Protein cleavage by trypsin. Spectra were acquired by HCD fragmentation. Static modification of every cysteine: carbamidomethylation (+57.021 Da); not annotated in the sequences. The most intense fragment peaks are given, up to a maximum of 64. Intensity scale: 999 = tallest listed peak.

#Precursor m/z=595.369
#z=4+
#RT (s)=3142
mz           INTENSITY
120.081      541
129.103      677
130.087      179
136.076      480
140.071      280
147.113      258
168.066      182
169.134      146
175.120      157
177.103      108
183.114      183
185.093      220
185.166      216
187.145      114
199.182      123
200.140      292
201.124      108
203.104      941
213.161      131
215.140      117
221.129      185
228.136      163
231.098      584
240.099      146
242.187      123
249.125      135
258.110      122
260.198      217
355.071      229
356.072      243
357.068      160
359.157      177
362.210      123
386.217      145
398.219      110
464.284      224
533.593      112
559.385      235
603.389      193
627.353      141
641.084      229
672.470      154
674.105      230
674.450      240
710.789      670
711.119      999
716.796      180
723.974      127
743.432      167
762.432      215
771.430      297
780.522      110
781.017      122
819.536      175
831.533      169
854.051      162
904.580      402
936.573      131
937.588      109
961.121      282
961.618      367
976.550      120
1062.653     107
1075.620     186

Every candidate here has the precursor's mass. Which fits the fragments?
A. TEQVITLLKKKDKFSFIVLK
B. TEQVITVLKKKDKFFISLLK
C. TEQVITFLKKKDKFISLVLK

Option C. How many b and y ions match? 11 for A, 13 for B and 17 for C.

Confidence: 99%
Ion assignments: 203.104 = a_2; 129.103 = y_1-H2O; 231.098 = b_2; 120.081 = immonium F; 904.580 = y_15^2+; 961.618 = y_16^2+ isotope; 961.121 = y_16^2+; 147.113 = y_1; 559.385 = y_5; 674.105 = y_17^3+; 641.084 = y_16^3+; 260.198 = y_2; 603.389 = y_15^3+; 716.796 = y_18^3+; 130.087 = y_1-NH3; 359.157 = b_3; 819.536 = y_7; 854.051 = y_14^2+; 672.470 = y_6; 723.974 = y_12^2+; 242.187 = y_2-H2O; 362.210 = int(ITF); 781.017 = y_13^2+ isotope; 780.522 = y_13^2+; 1062.653 = y_9